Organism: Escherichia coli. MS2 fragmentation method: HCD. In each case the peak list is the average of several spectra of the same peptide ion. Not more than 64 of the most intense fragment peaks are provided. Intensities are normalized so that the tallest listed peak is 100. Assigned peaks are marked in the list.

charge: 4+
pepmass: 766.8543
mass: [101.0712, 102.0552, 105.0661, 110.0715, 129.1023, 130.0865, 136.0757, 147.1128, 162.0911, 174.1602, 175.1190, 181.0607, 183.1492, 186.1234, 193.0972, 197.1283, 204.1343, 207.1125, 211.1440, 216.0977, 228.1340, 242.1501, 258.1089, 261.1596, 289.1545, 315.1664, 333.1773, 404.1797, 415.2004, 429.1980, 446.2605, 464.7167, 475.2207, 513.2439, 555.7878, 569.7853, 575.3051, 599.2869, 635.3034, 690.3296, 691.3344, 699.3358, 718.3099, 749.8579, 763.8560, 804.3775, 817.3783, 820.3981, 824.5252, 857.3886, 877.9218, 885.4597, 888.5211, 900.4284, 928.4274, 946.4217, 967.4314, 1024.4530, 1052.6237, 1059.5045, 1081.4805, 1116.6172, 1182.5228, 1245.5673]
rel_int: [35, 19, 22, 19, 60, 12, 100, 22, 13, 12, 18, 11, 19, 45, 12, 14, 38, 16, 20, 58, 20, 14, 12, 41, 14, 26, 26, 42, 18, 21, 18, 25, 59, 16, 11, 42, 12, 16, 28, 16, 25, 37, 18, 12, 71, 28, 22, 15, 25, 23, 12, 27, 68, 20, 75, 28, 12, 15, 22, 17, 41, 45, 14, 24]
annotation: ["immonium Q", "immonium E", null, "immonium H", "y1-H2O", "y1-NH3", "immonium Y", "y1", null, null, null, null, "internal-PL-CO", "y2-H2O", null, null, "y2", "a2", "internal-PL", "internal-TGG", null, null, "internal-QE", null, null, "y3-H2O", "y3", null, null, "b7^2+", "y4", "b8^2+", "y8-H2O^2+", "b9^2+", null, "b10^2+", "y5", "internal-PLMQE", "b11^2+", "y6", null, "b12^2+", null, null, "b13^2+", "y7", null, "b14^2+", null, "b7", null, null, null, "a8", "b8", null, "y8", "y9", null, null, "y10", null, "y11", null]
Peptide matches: {"AYVDRDHAPLMQEIN(deam)QTGGYNDEIEGK": "high, 99%"}
PTMs: deamidation on N15
Matched intensity: 65%
Bonds covered: 19 of 26
Species: Escherichia coli